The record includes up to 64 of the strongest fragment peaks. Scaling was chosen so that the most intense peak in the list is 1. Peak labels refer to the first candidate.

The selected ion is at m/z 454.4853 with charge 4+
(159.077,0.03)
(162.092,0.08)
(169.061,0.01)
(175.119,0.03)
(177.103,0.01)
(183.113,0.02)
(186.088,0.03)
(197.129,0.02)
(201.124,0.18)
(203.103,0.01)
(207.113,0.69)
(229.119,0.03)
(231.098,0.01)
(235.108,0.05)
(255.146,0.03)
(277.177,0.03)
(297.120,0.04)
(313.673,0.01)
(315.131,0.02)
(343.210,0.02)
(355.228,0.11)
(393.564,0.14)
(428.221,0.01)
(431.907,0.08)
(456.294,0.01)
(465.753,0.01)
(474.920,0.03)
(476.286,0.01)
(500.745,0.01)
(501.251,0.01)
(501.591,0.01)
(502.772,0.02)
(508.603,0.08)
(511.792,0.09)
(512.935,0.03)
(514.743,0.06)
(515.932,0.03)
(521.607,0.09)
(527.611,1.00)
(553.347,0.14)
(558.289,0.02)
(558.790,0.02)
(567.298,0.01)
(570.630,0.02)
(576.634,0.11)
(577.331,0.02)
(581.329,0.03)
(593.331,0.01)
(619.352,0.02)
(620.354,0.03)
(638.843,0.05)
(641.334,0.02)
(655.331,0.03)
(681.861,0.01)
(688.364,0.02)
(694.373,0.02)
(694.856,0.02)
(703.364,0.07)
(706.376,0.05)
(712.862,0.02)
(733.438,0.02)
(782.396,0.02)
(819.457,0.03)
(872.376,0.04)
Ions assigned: 175.12 is y(1)+ +R, 343.21 is y(3)+ +AP, 456.29 is y(4)+ +I, 553.35 is y(5)+ +P, 277.18 is y(5)++, 355.23 is y(6)++ +R, 511.79 is y(9)++ +PTD, 393.56 is y(10)+++ +R, 431.91 is y(11)+++ +D, 474.92 is y(12)+++ +E, 508.60 is y(13)+++ +T, 527.61 is y(14)+++ +G, 576.63 is y(15)+++ +F, 235.11 is b(2)+ +SF, 255.15 is y(2)-NH3+, 581.33 is y(10)-NH3++, 638.84 is y(11)-NH3++, 703.36 is y(12)-NH3++, 782.40 is y(14)-NH3++, 207.11 is a(2)+, 159.08 is internal-GT, 203.10 is internal-TE-CO, 231.10 is internal-TE
Best candidate: SFGTEDRPTDRPIAPR - 99%
Modifications: none; Molecular formula: C77H123N25O26; Error: +2.7 ppm; Explained intensity: 71%; Cleavages seen: 12 of 15; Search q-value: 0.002; Source protein: LSM14A mRNA processing body assembly factor a isoform X1 (lsm14aa, A0A8M9PUV2); Order taken from the database: P8-D10, A14-P15

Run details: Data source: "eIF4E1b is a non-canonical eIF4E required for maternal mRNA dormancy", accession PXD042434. Sample source (organism): Danio rerio. Anti-GFP agarose immunoprecipitation from oocyte or embryo lysates, on-bead tryptic digestion; nanoLC (PepMap C18, 120 min gradient) on Orbitrap Exploris 480 or Orbitrap Eclipse with FAIMS, data-dependent acquisition. The enzyme used for digestion was trypsin. The peptide ions were fragmented by HCD.